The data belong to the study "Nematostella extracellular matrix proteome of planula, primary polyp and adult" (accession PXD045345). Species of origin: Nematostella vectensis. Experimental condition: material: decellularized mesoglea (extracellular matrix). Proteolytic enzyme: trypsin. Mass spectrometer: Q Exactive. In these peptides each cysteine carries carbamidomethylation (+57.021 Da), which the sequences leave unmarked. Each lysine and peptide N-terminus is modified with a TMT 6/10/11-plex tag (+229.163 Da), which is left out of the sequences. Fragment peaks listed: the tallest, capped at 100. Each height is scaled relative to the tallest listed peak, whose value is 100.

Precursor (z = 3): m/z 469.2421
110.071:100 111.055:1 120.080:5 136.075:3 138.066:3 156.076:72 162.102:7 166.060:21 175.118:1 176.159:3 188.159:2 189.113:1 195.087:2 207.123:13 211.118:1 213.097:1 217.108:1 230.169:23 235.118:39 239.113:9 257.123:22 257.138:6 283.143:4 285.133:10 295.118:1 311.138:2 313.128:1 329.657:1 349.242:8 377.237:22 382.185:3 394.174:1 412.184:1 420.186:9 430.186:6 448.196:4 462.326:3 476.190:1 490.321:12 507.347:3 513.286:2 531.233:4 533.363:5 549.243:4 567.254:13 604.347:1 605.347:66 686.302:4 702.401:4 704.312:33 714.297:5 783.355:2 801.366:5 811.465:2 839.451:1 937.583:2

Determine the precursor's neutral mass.
1404.704 Da, i.e. (m/z − 1.00728) × 3.

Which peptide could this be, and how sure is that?
FLDPHFYTH (near certain, 99%)

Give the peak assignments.
156.076  y_1
257.123  y_2
420.186  y_3
567.254  y_4
704.312  y_5
801.366  y_6
377.237  b_1
490.321  b_2
605.347  b_3
702.401  b_4
839.451  b_5
138.066  y_1-H2O
239.113  y_2-H2O
549.243  y_4-H2O
686.302  y_5-H2O
783.355  y_6-H2O
349.242  a_1
462.326  a_2
811.465  a_5
207.123  internal PH-CO
235.118  internal PH
257.138  internal HF-CO
283.143  internal FY-CO
285.133  internal HF
311.138  internal FY
382.185  internal PHF
394.174  internal FYT-H2O
412.184  internal FYT
448.196  internal HFY
110.071  immonium H
120.080  immonium F
136.075  immonium Y
230.169  whole tag

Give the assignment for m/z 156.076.
The m/z 156.076 peak is y_1, meaning the last residue (H), charge 1+.

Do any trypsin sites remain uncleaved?
No, none.